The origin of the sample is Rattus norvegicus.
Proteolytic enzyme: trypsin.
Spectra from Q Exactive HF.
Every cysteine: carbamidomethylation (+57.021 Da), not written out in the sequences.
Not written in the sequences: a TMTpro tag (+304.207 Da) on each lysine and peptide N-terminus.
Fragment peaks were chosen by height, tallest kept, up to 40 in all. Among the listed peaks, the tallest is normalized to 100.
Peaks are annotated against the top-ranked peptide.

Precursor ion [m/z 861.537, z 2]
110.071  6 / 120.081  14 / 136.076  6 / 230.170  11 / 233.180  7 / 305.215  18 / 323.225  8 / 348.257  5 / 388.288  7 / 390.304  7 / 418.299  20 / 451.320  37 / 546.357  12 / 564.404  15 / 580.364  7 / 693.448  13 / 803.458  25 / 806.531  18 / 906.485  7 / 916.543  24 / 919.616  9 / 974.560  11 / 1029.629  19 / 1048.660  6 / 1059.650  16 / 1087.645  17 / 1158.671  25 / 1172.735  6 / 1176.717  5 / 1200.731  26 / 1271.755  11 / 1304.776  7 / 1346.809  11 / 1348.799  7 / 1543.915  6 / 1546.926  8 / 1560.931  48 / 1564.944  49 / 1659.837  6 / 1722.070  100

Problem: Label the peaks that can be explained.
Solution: 305.215 -> intact tag, 390.304 -> a_1, 418.299 -> b_1, 451.320 -> y_1, 546.357 -> b_2, 564.404 -> y_2, 693.448 -> y_3, 803.458 -> b_4, 806.531 -> y_4, 916.543 -> b_5, 919.616 -> y_5, 1029.629 -> b_6, 1048.660 -> y_6, 1158.671 -> b_7, 1176.717 -> y_7, 1271.755 -> b_8, 1304.776 -> y_8, 1722.070 -> precursor

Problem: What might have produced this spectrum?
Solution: LQQEILELK - 99%

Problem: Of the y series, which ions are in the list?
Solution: y1, y2, y3, y4, y5, y6, y7 and y8.